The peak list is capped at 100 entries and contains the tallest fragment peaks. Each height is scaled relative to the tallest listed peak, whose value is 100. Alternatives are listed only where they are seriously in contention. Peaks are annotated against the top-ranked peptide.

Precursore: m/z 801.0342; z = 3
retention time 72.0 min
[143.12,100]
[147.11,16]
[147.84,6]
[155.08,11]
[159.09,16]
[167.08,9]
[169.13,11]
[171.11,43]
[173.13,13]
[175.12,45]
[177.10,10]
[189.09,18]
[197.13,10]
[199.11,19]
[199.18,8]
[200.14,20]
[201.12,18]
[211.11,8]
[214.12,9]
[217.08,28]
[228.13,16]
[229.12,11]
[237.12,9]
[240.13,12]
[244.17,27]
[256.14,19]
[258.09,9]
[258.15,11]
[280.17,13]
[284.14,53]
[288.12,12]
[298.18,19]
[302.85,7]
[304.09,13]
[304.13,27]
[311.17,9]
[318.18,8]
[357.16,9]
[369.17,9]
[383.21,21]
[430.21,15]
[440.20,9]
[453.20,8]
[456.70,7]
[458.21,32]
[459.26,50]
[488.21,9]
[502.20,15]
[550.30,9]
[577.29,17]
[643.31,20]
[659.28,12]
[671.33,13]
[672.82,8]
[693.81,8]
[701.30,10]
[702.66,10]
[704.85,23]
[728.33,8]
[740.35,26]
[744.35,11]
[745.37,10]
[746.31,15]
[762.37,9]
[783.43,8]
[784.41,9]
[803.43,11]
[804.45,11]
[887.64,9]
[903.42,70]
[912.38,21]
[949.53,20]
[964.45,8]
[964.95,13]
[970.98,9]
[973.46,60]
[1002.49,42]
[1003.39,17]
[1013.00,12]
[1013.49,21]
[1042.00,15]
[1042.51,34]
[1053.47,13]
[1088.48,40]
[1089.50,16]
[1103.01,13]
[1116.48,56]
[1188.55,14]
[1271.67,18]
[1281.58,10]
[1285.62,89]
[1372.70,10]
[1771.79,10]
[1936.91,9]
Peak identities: {"y1 +R": 175.12, "y5": 577.29, "y6 +Y": 740.35, "y7 +Y": 903.42, "y8 +V": 1002.49, "y9 +W": 1188.55, "y10 +P": 1285.62, "y10 2+": 643.31, "b7": 659.28, "b8 +S": 746.31, "b10 +PC[Carbamidomethyl]": 1003.39, "b10 2+": 502.20, "b11 +I": 1116.48, "y4-NH3 2+": 237.12, "a11": 1088.48, "internal-PWV": 383.21, "internal-SPC[Carbamidomethyl]I": 458.21, "imm. W": 159.09}
Peptide call: SGAGRDDSPC[Carbamidomethyl]IPWVYYSTVDR
Estimated confidence: 99%
Formula: C104H153N29O35S
Error: +0.1 ppm
Cleavages seen: 10 of 20
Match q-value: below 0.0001
From protein: ferroxidase (CP, A0AAA9T0U0)
Location: 855-875
Measured neutral mass: 2400.081 Da

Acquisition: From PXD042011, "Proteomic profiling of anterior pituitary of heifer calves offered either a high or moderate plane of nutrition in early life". Species sampled: Bos taurus. Sample conditions: material: anterior pituitary; time: 21 weeks of age. The digestion used trypsin. Measured on Q Exactive HF (HCD).